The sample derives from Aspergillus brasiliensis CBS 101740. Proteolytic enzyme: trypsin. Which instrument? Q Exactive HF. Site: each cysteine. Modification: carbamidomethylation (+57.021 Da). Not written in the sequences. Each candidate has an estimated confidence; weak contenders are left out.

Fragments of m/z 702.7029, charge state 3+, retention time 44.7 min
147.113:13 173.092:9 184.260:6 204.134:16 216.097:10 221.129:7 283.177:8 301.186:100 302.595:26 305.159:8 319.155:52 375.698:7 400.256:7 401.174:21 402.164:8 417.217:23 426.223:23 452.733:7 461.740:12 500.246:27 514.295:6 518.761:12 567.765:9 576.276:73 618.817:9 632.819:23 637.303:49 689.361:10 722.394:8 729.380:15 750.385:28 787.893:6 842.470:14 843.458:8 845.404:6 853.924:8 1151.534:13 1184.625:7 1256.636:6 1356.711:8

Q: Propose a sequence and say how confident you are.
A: REDVHITANDLLNTNVPGK 99%

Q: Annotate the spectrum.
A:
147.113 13 y1
173.092 9 int(TA)
184.260 6 n/a
204.134 16 y2
216.097 10 int(NT)
221.129 7 n/a
283.177 8 y3-H2O
301.186 100 y3
302.595 26 n/a
305.159 8 n/a
319.155 52 b5++
375.698 7 b6++
400.256 7 y4
401.174 21 b3
402.164 8 int(TAND)
417.217 23 b7-H2O++
426.223 23 b7++
452.733 7 b8-H2O++
461.740 12 b8++
500.246 27 b4
514.295 6 y5
518.761 12 b9++
567.765 9 b10-NH3++
576.276 73 b10++
618.817 9 n/a
632.819 23 b11++
637.303 49 b5
689.361 10 b12++
722.394 8 a6
729.380 15 y7
750.385 28 b6
787.893 6 b14-H2O++
842.470 14 y8
843.458 8 n/a
845.404 6 b15-NH3++
853.924 8 b15++
1151.534 13 b10
1184.625 7 y11
1256.636 6 n/a
1356.711 8 y13